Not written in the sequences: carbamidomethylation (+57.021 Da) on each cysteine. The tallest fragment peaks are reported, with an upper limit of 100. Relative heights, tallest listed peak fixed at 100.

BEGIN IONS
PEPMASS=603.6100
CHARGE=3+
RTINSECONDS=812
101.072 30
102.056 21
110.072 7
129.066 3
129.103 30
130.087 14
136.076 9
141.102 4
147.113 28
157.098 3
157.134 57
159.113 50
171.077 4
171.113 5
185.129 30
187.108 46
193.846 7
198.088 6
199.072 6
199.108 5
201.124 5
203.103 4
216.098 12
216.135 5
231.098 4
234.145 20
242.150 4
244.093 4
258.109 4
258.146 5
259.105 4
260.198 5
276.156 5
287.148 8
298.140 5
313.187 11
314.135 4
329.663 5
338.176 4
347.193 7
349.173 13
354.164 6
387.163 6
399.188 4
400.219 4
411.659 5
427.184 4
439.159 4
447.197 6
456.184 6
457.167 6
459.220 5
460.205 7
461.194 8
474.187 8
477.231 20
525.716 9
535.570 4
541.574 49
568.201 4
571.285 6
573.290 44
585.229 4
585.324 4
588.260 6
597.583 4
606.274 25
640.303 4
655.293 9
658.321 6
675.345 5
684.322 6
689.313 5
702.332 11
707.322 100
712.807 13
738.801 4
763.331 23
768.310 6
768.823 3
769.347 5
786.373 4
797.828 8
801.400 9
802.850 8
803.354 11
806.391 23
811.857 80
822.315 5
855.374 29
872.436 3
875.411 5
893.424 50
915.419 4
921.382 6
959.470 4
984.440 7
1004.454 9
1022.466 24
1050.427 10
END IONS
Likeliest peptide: ALQSGNSQESVTEQDSK picked at isotope +1, moderate or ALQSGNSQ(+0.98)ESVTEQDSK, very low
Measured neutral mass: 1807.808 Da (M+1 peak)
Annotated peaks under the best match: 147.113 is y(1)+; 234.145 is y(2)+; 349.173 is y(3)+; 477.231 is y(4)+; 606.274 is y(5)+; 707.322 is y(6)+; 354.164 is y(6)++; 806.391 is y(7)+; 893.424 is y(8)+; 1022.466 is y(9)+; 185.129 is b(2)+; 313.187 is b(3)+; 400.219 is b(4)+; 571.285 is b(6)+; 658.321 is b(7)+; 786.373 is b(8)+; 915.419 is b(9)+; 129.103 is y(1)-H2O+; 130.087 is y(1)-NH3+; 216.135 is y(2)-H2O+; 459.220 is y(4)-H2O+; 460.205 is y(4)-NH3+; 588.260 is y(5)-H2O+; 689.313 is y(6)-H2O+; 875.411 is y(8)-H2O+; 1004.454 is y(9)-H2O+; 803.354 is y(15)-H2O++; 640.303 is b(7)-H2O+; 769.347 is b(8)-NH3+; 984.440 is b(10)-H2O+; 157.134 is a(2)+; 159.113 is int. SV-CO; 187.108 is int. SV; 198.088 is int. QS-H2O; 201.124 is int. VT; 203.103 is int. TE-CO; 216.098 is int. QS; 231.098 is int. TE; 242.150 is int. LQ; 244.093 is int. QD; 258.109 is int. QE; 259.105 is int. SGN; 387.163 is int. QSGN; 474.187 is int. TEQD; 101.072 is imm. Q; 102.056 is imm. E

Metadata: The sample originates from Homo sapiens. Conditions of this sample: material: blood plasma; clinical group: obesity; extract: undepleted plasma digest. Acquired with HCD fragmentation.